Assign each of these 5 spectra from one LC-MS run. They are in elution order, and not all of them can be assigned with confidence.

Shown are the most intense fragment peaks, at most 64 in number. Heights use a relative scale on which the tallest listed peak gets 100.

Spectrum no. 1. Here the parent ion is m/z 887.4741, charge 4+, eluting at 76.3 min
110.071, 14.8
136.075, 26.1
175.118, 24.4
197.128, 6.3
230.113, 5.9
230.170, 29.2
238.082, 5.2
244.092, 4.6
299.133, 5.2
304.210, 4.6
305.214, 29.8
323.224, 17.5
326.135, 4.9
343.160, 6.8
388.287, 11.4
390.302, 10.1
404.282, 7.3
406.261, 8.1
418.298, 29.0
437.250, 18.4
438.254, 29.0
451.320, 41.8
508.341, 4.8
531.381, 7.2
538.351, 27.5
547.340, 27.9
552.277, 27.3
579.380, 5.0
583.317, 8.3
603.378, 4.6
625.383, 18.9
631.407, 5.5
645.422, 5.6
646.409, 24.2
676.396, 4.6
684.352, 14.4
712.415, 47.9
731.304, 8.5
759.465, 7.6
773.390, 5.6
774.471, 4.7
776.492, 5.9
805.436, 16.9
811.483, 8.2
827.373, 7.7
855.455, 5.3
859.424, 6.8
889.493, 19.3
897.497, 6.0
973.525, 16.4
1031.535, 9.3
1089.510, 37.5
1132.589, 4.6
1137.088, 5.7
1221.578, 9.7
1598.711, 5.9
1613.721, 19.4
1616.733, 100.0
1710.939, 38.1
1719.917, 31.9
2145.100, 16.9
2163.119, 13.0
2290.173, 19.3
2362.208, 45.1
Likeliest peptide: [TMTpro]-IEVQDSSGGTTALRPSASTQALSSSVSSSK[TMTpro] (90%)
Assignments:
110.071, 14.8 = ?
136.075, 26.1 = ?
175.118, 24.4 = ?
197.128, 6.3 = ?
230.113, 5.9 = ?
230.170, 29.2 = ?
238.082, 5.2 = ?
244.092, 4.6 = ?
299.133, 5.2 = ?
304.210, 4.6 = ?
305.214, 29.8 = intact tag
323.224, 17.5 = ?
326.135, 4.9 = ?
343.160, 6.8 = VQD internal
388.287, 11.4 = ?
390.302, 10.1 = a1
404.282, 7.3 = ?
406.261, 8.1 = ?
418.298, 29.0 = b1
437.250, 18.4 = ?
438.254, 29.0 = ?
451.320, 41.8 = y1
508.341, 4.8 = ?
531.381, 7.2 = ?
538.351, 27.5 = y2
547.340, 27.9 = b2
552.277, 27.3 = ?
579.380, 5.0 = ?
583.317, 8.3 = ?
603.378, 4.6 = ?
625.383, 18.9 = y3
631.407, 5.5 = ?
645.422, 5.6 = ?
646.409, 24.2 = b3
676.396, 4.6 = ?
684.352, 14.4 = ?
712.415, 47.9 = y4
731.304, 8.5 = ?
759.465, 7.6 = ?
773.390, 5.6 = ?
774.471, 4.7 = b4
776.492, 5.9 = ?
805.436, 16.9 = ?
811.483, 8.2 = y5
827.373, 7.7 = ?
855.455, 5.3 = ?
859.424, 6.8 = ?
889.493, 19.3 = b5
897.497, 6.0 = ?
973.525, 16.4 = ?
1031.535, 9.3 = b18++
1089.510, 37.5 = ?
1132.589, 4.6 = ?
1137.088, 5.7 = b20-H2O++
1221.578, 9.7 = ?
1598.711, 5.9 = ?
1613.721, 19.4 = ?
1616.733, 100.0 = ?
1710.939, 38.1 = ?
1719.917, 31.9 = b14
2145.100, 16.9 = b19-H2O
2163.119, 13.0 = b19
2290.173, 19.3 = ?
2362.208, 45.1 = b21

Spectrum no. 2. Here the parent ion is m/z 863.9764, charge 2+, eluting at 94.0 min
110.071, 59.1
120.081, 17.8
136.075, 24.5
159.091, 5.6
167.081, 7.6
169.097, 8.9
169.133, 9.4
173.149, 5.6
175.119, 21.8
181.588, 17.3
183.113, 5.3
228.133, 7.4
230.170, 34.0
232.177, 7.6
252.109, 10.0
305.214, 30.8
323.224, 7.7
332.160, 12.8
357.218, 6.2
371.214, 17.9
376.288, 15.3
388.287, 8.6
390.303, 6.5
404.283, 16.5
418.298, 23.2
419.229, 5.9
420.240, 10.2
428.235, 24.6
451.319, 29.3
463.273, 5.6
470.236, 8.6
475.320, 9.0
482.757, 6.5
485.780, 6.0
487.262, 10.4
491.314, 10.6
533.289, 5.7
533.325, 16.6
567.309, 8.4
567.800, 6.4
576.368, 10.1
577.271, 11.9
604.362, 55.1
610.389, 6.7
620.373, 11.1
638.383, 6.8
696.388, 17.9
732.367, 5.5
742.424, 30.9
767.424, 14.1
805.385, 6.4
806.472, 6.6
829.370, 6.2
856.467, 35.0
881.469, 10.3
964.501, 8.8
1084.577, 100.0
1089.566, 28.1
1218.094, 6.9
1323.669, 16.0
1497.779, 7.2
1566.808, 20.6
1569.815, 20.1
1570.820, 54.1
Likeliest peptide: [TMTpro]-VSFPAYLASPAGSR (90%)
Assignments:
110.071, 59.1 = ?
120.081, 17.8 = F immonium
136.075, 24.5 = Y immonium
159.091, 5.6 = ?
167.081, 7.6 = ?
169.097, 8.9 = ?
169.133, 9.4 = ?
173.149, 5.6 = ?
175.119, 21.8 = y1
181.588, 17.3 = ?
183.113, 5.3 = ?
228.133, 7.4 = ?
230.170, 34.0 = ?
232.177, 7.6 = ?
252.109, 10.0 = ?
305.214, 30.8 = intact tag
323.224, 7.7 = ?
332.160, 12.8 = ?
357.218, 6.2 = ?
371.214, 17.9 = ?
376.288, 15.3 = a1
388.287, 8.6 = ?
390.303, 6.5 = ?
404.283, 16.5 = b1
418.298, 23.2 = ?
419.229, 5.9 = ?
420.240, 10.2 = ?
428.235, 24.6 = ?
451.319, 29.3 = ?
463.273, 5.6 = ?
470.236, 8.6 = y5-NH3
475.320, 9.0 = ?
482.757, 6.5 = ?
485.780, 6.0 = ?
487.262, 10.4 = y5
491.314, 10.6 = b2
533.289, 5.7 = ?
533.325, 16.6 = ?
567.309, 8.4 = ?
567.800, 6.4 = ?
576.368, 10.1 = ?
577.271, 11.9 = ?
604.362, 55.1 = ?
610.389, 6.7 = a3
620.373, 11.1 = b3-H2O
638.383, 6.8 = b3
696.388, 17.9 = ?
732.367, 5.5 = ?
742.424, 30.9 = ?
767.424, 14.1 = ?
805.385, 6.4 = ?
806.472, 6.6 = b5
829.370, 6.2 = ?
856.467, 35.0 = ?
881.469, 10.3 = ?
964.501, 8.8 = ?
1084.577, 100.0 = ?
1089.566, 28.1 = y11
1218.094, 6.9 = ?
1323.669, 16.0 = y13
1497.779, 7.2 = ?
1566.808, 20.6 = ?
1569.815, 20.1 = ?
1570.820, 54.1 = ?

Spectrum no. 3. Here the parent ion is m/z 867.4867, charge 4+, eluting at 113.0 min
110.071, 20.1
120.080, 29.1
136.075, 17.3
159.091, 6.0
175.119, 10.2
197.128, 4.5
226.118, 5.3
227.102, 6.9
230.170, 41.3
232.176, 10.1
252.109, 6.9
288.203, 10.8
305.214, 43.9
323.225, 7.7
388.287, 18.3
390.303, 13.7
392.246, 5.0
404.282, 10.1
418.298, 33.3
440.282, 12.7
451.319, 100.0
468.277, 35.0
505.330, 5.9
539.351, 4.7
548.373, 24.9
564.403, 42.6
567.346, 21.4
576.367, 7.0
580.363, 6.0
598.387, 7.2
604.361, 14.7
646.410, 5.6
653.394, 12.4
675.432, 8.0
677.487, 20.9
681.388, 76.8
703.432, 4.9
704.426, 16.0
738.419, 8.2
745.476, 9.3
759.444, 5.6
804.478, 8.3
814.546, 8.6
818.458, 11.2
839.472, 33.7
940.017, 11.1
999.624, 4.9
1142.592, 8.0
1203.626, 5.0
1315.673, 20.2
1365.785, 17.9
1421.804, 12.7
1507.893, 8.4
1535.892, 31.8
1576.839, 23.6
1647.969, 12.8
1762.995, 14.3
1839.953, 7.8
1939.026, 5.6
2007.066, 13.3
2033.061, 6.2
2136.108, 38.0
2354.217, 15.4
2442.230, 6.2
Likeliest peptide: [TMTpro]-LADVDK[TMTpro]DGLLDDEEFALANHLIK[TMTpro] (99%)
Assignments:
110.071, 20.1 = H immonium
120.080, 29.1 = F immonium
136.075, 17.3 = ?
159.091, 6.0 = ?
175.119, 10.2 = ?
197.128, 4.5 = ?
226.118, 5.3 = ?
227.102, 6.9 = ?
230.170, 41.3 = ?
232.176, 10.1 = ?
252.109, 6.9 = ?
288.203, 10.8 = ?
305.214, 43.9 = intact tag
323.225, 7.7 = ?
388.287, 18.3 = ?
390.303, 13.7 = a1
392.246, 5.0 = ?
404.282, 10.1 = ?
418.298, 33.3 = b1
440.282, 12.7 = ?
451.319, 100.0 = y1
468.277, 35.0 = ?
505.330, 5.9 = ?
539.351, 4.7 = ?
548.373, 24.9 = ?
564.403, 42.6 = y2
567.346, 21.4 = ?
576.367, 7.0 = a3
580.363, 6.0 = ?
598.387, 7.2 = ?
604.361, 14.7 = b3
646.410, 5.6 = ?
653.394, 12.4 = ?
675.432, 8.0 = a4
677.487, 20.9 = y3
681.388, 76.8 = ?
703.432, 4.9 = b4
704.426, 16.0 = ?
738.419, 8.2 = ?
745.476, 9.3 = ?
759.444, 5.6 = b9-H2O++
804.478, 8.3 = ?
814.546, 8.6 = y4
818.458, 11.2 = b5
839.472, 33.7 = ?
940.017, 11.1 = b12++
999.624, 4.9 = y6
1142.592, 8.0 = b15++
1203.626, 5.0 = ?
1315.673, 20.2 = ?
1365.785, 17.9 = b7
1421.804, 12.7 = ?
1507.893, 8.4 = a9
1535.892, 31.8 = b9
1576.839, 23.6 = ?
1647.969, 12.8 = ?
1762.995, 14.3 = ?
1839.953, 7.8 = ?
1939.026, 5.6 = ?
2007.066, 13.3 = ?
2033.061, 6.2 = ?
2136.108, 38.0 = ?
2354.217, 15.4 = ?
2442.230, 6.2 = ?

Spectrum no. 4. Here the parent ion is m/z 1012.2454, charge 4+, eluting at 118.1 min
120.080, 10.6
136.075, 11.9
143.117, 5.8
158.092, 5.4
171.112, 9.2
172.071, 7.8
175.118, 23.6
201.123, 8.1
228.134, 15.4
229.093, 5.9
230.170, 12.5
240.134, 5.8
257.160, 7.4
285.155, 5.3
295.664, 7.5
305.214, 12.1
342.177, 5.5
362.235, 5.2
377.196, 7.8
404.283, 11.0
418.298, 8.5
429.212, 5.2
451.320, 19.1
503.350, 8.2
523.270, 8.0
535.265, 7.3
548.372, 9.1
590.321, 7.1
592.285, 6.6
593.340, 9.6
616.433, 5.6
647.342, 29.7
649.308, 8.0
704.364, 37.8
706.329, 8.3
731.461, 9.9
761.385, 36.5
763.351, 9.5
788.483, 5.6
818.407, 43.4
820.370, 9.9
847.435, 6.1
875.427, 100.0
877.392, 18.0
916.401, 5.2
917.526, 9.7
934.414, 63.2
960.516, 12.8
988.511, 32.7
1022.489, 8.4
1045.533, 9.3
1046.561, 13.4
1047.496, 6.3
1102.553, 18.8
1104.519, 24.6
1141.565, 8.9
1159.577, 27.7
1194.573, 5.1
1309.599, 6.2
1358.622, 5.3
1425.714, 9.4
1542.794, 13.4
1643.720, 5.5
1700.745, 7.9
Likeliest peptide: [TMTpro]-GGEQAIK[TMTpro]EGGAGGGFGSPM[Oxidation]DIFDMFFGGGGRMQR (35%); else [TMTpro]-GGEQAIK[TMTpro]EGGAGGGFGSPMDIFDM[Oxidation]FFGGGGRMQR (25%); else another sequence or form (40%)
Same sequence; the site is what is uncertain.
Assignments, assuming the first:
120.080, 10.6 = F immonium
136.075, 11.9 = ?
143.117, 5.8 = ?
158.092, 5.4 = y1-NH3
171.112, 9.2 = ?
172.071, 7.8 = GGG internal
175.118, 23.6 = y1
201.123, 8.1 = ?
228.134, 15.4 = ?
229.093, 5.9 = GGGG internal
230.170, 12.5 = ?
240.134, 5.8 = ?
257.160, 7.4 = ?
285.155, 5.3 = ?
295.664, 7.5 = y4++
305.214, 12.1 = intact tag
342.177, 5.5 = ?
362.235, 5.2 = b1
377.196, 7.8 = ?
404.283, 11.0 = ?
418.298, 8.5 = ?
429.212, 5.2 = ?
451.320, 19.1 = ?
503.350, 8.2 = ?
523.270, 8.0 = ?
535.265, 7.3 = ?
548.372, 9.1 = ?
590.321, 7.1 = y4
592.285, 6.6 = ?
593.340, 9.6 = ?
616.433, 5.6 = ?
647.342, 29.7 = y5
649.308, 8.0 = ?
704.364, 37.8 = y6
706.329, 8.3 = ?
731.461, 9.9 = ?
761.385, 36.5 = y7
763.351, 9.5 = ?
788.483, 5.6 = ?
818.407, 43.4 = y8
820.370, 9.9 = ?
847.435, 6.1 = ?
875.427, 100.0 = y31++++
877.392, 18.0 = ?
916.401, 5.2 = ?
917.526, 9.7 = ?
934.414, 63.2 = ?
960.516, 12.8 = ?
988.511, 32.7 = ?
1022.489, 8.4 = ?
1045.533, 9.3 = ?
1046.561, 13.4 = ?
1047.496, 6.3 = ?
1102.553, 18.8 = ?
1104.519, 24.6 = ?
1141.565, 8.9 = ?
1159.577, 27.7 = ?
1194.573, 5.1 = ?
1309.599, 6.2 = ?
1358.622, 5.3 = y12
1425.714, 9.4 = ?
1542.794, 13.4 = ?
1643.720, 5.5 = ?
1700.745, 7.9 = ?
Further peaks fit a co-eluting peptide: [TMTpro]-VVLDGEEVQIDILDTAGQEDYAAIR (3+, m/z 1012.86): b2 503.350, y5 593.340, b3 616.433, b4 731.461, b5 788.483, b6 917.526, y9 1022.489, y11 1194.573, y12 1309.599

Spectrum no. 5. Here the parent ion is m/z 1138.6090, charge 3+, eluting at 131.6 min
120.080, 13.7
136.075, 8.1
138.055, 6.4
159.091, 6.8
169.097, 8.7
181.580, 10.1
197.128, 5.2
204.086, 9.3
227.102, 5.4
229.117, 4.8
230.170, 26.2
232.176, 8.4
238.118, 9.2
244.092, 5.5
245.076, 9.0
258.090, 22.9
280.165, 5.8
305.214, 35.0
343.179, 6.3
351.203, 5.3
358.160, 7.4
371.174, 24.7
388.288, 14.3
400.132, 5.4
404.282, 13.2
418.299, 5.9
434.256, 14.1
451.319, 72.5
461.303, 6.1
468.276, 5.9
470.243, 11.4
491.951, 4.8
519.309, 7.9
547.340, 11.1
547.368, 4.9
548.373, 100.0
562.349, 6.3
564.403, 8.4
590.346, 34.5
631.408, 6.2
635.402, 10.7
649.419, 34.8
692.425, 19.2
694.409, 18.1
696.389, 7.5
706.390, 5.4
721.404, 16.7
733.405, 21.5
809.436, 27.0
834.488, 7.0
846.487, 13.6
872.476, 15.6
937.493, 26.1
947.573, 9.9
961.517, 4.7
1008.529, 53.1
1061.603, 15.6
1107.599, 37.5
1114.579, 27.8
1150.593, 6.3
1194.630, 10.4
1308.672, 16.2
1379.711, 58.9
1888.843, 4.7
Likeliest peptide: [TMTpro]-ELFDQAVSNAPC[Carbamidomethyl]IVFIDEIDAITPK[TMTpro] (99%)
Assignments:
120.080, 13.7 = F immonium
136.075, 8.1 = ?
138.055, 6.4 = ?
159.091, 6.8 = ?
169.097, 8.7 = AP internal
181.580, 10.1 = ?
197.128, 5.2 = ?
204.086, 9.3 = ?
227.102, 5.4 = ?
229.117, 4.8 = ID internal
230.170, 26.2 = ?
232.176, 8.4 = ?
238.118, 9.2 = ?
244.092, 5.5 = DQ internal
245.076, 9.0 = DE internal
258.090, 22.9 = PC[Carbamidomethyl] internal
280.165, 5.8 = ?
305.214, 35.0 = intact tag
343.179, 6.3 = ?
351.203, 5.3 = ?
358.160, 7.4 = IDE internal
371.174, 24.7 = PC[Carbamidomethyl]I internal
388.288, 14.3 = ?
400.132, 5.4 = ?
404.282, 13.2 = ?
418.299, 5.9 = ?
434.256, 14.1 = b1
451.319, 72.5 = y1
461.303, 6.1 = ?
468.276, 5.9 = ?
470.243, 11.4 = PC[Carbamidomethyl]IV internal
491.951, 4.8 = ?
519.309, 7.9 = ?
547.340, 11.1 = b2
547.368, 4.9 = ?
548.373, 100.0 = y2
562.349, 6.3 = ?
564.403, 8.4 = ?
590.346, 34.5 = ?
631.408, 6.2 = y3-H2O
635.402, 10.7 = ?
649.419, 34.8 = y3
692.425, 19.2 = ?
694.409, 18.1 = b3
696.389, 7.5 = ?
706.390, 5.4 = ?
721.404, 16.7 = ?
733.405, 21.5 = ?
809.436, 27.0 = b4
834.488, 7.0 = ?
846.487, 13.6 = ?
872.476, 15.6 = ?
937.493, 26.1 = b5
947.573, 9.9 = ?
961.517, 4.7 = ?
1008.529, 53.1 = b6
1061.603, 15.6 = ?
1107.599, 37.5 = b7
1114.579, 27.8 = ?
1150.593, 6.3 = ?
1194.630, 10.4 = b8
1308.672, 16.2 = b9
1379.711, 58.9 = b10
1888.843, 4.7 = ?

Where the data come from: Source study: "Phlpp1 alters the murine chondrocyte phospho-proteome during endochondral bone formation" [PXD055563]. Sample origin: Mus musculus. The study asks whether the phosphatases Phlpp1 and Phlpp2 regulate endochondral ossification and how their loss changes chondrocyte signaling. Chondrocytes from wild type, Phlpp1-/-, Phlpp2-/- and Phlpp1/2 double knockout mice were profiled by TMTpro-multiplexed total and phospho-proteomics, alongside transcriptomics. Sample conditions: material: chondrocytes; extract: total protein (unenriched); fraction: 04. The digestion used trypsin. The spectra were recorded on Orbitrap Fusion Lumos.